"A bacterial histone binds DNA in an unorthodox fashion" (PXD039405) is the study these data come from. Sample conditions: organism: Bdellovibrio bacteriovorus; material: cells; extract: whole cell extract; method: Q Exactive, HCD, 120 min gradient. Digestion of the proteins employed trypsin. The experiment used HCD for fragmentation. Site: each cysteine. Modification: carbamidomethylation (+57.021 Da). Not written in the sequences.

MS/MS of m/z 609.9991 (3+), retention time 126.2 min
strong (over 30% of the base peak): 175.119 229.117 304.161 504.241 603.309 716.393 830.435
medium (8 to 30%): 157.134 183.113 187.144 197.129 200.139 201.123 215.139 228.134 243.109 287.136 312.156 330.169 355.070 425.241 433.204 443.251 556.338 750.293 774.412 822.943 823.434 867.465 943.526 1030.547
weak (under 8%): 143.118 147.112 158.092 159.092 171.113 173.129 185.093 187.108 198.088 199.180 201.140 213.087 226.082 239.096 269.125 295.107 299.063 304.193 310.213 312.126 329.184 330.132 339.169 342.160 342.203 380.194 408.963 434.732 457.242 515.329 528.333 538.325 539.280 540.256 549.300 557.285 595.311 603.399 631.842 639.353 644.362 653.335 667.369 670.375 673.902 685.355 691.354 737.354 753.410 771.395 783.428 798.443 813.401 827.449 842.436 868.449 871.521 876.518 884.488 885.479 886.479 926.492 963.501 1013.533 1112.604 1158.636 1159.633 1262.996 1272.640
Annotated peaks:
504.241,y4+
603.309,y5+
830.435,y7+
304.161,y2+
716.393,y6+
229.117,b2+
175.119,y1+
201.123,a2+
425.241,b4-H2O+
1030.547,y9+
228.134,int LN
943.526,y8+
433.204,y3+
443.251,b4+
200.139,int LN-CO
215.139,int IT
556.338,b5+
867.465,b8-H2O+
187.144,int IT-CO
243.109,int NQ
287.136,y2-NH3+
197.129,int IT-H2O
813.401,y7-NH3+
329.184,int TLN
1272.640,y11+
868.449,b8-NH3+
670.375,b6+
1013.533,y9-NH3+
798.443,b7+
457.242,int TLNQ
143.118,int VA-CO
342.203,b3+
538.325,b5-H2O+
158.092,y1-NH3+
885.479,b8+
1112.604,b10+
330.132,int AEE
926.492,y8-NH3+
171.113,int VA
Peptide call: IDITLNQSLNLVAEER
Confidence in the match: 0.99
Mods: none
Theoretical neutral mass: 1826.9738 Da
Explained intensity: 73%
Bond coverage: 14 of 15
Species: Bdellovibrio bacteriovorus
Order not fixed by the main ion series: I1-D2